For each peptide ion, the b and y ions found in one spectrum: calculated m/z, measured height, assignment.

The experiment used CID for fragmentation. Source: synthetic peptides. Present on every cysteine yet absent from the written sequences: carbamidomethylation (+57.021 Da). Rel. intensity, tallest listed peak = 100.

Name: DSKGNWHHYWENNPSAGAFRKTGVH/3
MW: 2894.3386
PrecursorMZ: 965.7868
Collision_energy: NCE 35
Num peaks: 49
312.167 1 y3
388.183 1 b4
413.214 3 y4
486.772 1 y9++
502.226 3 b5
522.291 1 y10++
541.309 6 y5
563.247 1 b9++
565.807 4 y11++
614.333 30 y12++
671.355 9 y13++
688.305 7 b6
697.410 9 y6
728.376 18 y14++
777.829 4 b12++
792.898 16 y15++
825.364 33 b7
834.851 25 b13++
844.479 15 y7
883.377 10 b14++
885.937 31 y16++
915.516 13 y8
926.893 93 b15++
967.469 3 y17++
972.537 15 y9
1026.441 15 b18++
1035.998 85 y18++
1043.574 13 y10
1099.975 3 b19++
1104.528 42 y19++
1125.486 19 b9
1130.607 13 y11
1178.026 6 b20++
1197.567 16 y20++
1227.659 40 y12
1242.073 12 b21++
1254.589 15 y21++
1283.100 45 y22++
1292.597 6 b22++
1311.565 9 b10
1321.108 4 b23++
1341.702 6 y13
1347.147 1 y23++
1370.642 100 b24++
1440.608 9 b11
1455.745 6 y14
1554.651 6 b12
1584.788 1 y15
1668.694 9 b13

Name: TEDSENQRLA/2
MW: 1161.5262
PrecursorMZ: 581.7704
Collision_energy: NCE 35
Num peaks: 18
203.139 9 y2
231.098 20 b2
346.124 9 b3
359.240 11 y3
365.696 9 y6++
466.725 15 y8++
480.704 20 b8++
487.299 9 y4
531.247 2 y9++
537.247 100 b9++
601.342 30 y5
676.242 4 b6
730.384 11 y6
804.301 7 b7
817.416 28 y7
932.443 59 y8
960.402 15 b8
1073.486 2 b9

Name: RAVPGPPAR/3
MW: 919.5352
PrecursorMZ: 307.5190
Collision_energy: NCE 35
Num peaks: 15
175.119 2 y1
212.637 17 b4++
220.634 72 y4++
228.146 2 b2
241.148 27 b5++
246.156 2 y2
289.674 25 b6++
297.672 45 y6++
327.214 36 b3
343.209 100 y3
347.206 2 y7++
373.719 1 b8++
440.262 25 y4
481.288 96 b5
497.283 8 y5

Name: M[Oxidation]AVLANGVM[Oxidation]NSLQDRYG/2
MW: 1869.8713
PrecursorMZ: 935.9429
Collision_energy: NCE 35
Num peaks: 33
318.148 24 b3
395.204 27 y3
431.232 20 b4
476.728 2 y8++
502.269 16 b5
510.231 32 y4
616.312 7 b6
638.289 51 y5
673.334 9 b7
685.312 2 y12++
720.830 4 y13++
751.373 20 y6
772.402 14 b8
777.372 39 y14++
816.895 45 b15++
826.907 15 y15++
838.405 36 y7
898.427 100 b16++
919.438 37 b9
952.448 41 y8
1033.480 7 b10
1099.484 61 y9
1120.513 9 b11
1198.552 20 y10
1233.597 8 b12
1255.574 69 y11
1361.655 15 b13
1369.616 62 y12
1440.654 49 y13
1476.682 15 b14
1553.738 46 y14
1632.783 3 b15
1652.806 5 y15

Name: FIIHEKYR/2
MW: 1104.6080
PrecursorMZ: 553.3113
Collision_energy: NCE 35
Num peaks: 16
175.119 3 y1
261.160 23 b2
338.182 10 y2
366.693 50 y5++
374.244 3 b3
423.235 100 y6++
466.277 28 y3
479.777 17 y7++
511.303 12 b4
595.320 51 y4
640.345 14 b5
732.379 71 y5
768.440 4 b6
845.463 52 y6
931.504 3 b7
958.547 1 y7

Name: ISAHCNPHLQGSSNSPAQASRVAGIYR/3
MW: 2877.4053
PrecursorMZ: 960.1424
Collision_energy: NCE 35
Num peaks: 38
409.219 4 b4
508.288 2 y4
569.250 5 b5
579.325 2 y5
596.333 1 y11++
644.860 5 y12++
678.393 2 y6
683.293 13 b6
688.376 3 y13++
745.397 3 y14++
752.341 2 b14++
780.346 2 b7
788.913 7 y15++
795.858 1 b15++
832.429 7 y16++
834.494 1 y7
860.940 34 y17++
879.902 1 b17++
917.405 12 b8
921.526 1 y8
924.969 31 y18++
943.932 5 b18++
981.511 23 y19++
1030.489 9 b9
1050.041 17 y20++
1098.567 100 y21++
1101.017 3 b21++
1150.551 1 b22++
1155.589 44 y22++
1158.547 6 b10
1186.070 1 b23++
1214.580 2 b24++
1215.569 1 b11
1235.604 50 y23++
1271.122 4 b25++
1304.133 5 y24++
1339.652 3 y25++
1352.654 5 b26++

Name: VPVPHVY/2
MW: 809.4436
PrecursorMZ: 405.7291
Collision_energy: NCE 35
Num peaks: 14
182.081 6 y1
197.128 9 b2
265.658 3 b5++
281.150 5 y2
296.197 4 b3
307.668 3 y5++
315.192 7 b6++
356.195 100 y6++
418.208 2 y3
515.261 18 y4
530.309 9 b5
614.330 14 y5
629.377 5 b6
711.382 13 y6